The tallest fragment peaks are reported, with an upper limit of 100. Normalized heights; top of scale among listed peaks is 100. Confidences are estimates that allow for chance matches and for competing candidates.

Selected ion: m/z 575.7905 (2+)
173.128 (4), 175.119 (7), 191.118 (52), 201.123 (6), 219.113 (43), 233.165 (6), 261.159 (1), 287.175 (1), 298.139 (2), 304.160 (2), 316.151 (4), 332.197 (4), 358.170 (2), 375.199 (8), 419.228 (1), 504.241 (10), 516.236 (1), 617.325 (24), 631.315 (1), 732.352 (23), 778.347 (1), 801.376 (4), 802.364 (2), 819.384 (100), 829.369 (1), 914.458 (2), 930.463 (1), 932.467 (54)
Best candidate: AFISDIEAER
P(correct): 0.99
Other contenders: n/a
Modified residues: none | Molecular formula: C50H79N13O18 | Share of listed intensity explained: 98% | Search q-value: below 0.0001 | From protein: Porphobilinogen deaminase (hemC, O66621) | Species: Aquifex aeolicus | Precursor neutral mass: 1149.566 Da | Order not fixed by the main ion series: A1-F2
Marked peaks: y7 819.38; y8 932.47; a2 191.12; b2 219.11; y5 617.33; y6 732.35; y4 504.24; y3 375.20; y1 175.12; internal IS 201.12; internal FI-CO 233.17; b3 332.20; internal IS-CO 173.13; internal ISD 316.15; y7-H2O 801.38; y8-H2O 914.46; y3-NH3 358.17; y7-NH3 802.36; internal ISD-H2O 298.14; y2 304.16; internal FI 261.16; b4 419.23

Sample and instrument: The sample under study is from Aquifex aeolicus. The sample: strain: VF5; material: cells; medium: SME mineral medium with H2/CO2 and thiosulfate; time: late exponential phase; extract: soluble fraction. Protease: trypsin. Fragmentation was carried out by HCD, with Q Exactive as the instrument.